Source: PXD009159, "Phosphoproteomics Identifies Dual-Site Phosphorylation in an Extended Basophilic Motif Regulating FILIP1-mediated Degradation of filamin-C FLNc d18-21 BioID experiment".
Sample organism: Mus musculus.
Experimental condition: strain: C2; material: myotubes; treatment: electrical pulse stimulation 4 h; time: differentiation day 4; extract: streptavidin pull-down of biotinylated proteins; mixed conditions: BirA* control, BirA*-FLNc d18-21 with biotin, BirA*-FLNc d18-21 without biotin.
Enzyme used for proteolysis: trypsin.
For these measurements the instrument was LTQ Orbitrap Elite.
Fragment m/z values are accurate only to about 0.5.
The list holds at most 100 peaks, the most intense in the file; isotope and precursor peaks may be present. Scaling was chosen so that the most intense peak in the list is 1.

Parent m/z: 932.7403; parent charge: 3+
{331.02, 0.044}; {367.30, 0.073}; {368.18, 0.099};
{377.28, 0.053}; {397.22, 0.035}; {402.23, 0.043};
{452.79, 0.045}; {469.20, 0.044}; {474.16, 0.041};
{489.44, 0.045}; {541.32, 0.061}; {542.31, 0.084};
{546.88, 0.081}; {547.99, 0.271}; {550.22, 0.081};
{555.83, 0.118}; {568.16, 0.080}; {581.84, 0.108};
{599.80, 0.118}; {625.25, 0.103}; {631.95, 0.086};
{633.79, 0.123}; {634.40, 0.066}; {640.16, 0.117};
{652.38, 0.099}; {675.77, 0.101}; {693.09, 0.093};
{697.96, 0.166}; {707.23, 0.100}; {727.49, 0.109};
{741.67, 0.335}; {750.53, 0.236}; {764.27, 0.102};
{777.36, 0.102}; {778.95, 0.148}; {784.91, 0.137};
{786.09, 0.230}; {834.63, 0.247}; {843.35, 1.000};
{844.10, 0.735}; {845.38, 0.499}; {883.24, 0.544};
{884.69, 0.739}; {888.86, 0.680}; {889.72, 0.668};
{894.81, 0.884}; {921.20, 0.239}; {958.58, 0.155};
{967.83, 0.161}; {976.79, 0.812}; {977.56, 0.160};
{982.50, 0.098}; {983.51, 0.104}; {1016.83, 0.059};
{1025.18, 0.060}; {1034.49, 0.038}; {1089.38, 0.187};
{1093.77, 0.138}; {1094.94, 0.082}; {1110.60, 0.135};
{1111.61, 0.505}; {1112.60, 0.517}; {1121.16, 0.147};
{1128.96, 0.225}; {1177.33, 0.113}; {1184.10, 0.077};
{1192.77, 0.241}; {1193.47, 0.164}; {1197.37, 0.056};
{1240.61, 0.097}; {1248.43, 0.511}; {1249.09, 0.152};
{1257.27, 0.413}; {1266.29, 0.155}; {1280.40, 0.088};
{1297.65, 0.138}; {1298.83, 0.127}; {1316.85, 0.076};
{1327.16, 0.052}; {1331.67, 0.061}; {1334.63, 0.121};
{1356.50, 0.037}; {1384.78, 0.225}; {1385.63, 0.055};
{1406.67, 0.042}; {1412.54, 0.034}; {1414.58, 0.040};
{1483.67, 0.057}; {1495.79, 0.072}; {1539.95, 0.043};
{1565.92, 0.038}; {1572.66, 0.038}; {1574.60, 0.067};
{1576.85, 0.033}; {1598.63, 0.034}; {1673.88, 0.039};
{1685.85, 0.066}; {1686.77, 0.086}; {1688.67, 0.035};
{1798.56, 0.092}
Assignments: 541.32 y_4 | 1111.61 y_9 | 1240.61 y_10 +E | 1297.65 y_11 +G | 1384.78 y_12 +S | 693.09 y_12^2 | 1686.77 y_15 +SSQ | 976.79 y_17^2 +HQ | 894.81 y_23^3 | 331.02 b_3 +DQS | 845.38 b_7 | 982.50 b_8 +H | 1110.60 b_9 +Q | 555.83 b_9^2 | 1197.37 b_10 +S | 1412.54 b_12 +SQ | 707.23 b_12^2 | 750.53 b_13^2 +S | 778.95 b_14^2 +G | 1685.85 b_15 +E | 843.35 b_15^2 | 1192.77 b_21^2 | 1257.27 b_22^2 +E | 652.38 y_5-H2O | 1495.79 y_13-NH3 | 1025.18 y_18-H2O^2 | 697.96 b_12-H2O^2 | 1298.83 y_11 iso1 | 1385.63 y_12 iso1
Match: DQSDRQDHQSSQSGEPESQEKEHK, high
PTMs: none | Elemental formula: C109H170N38O49 | Precursor error: +0.4 ppm | Explained intensity: 38% | Taxon: Mus musculus | Precursor neutral mass: 2795.199 Da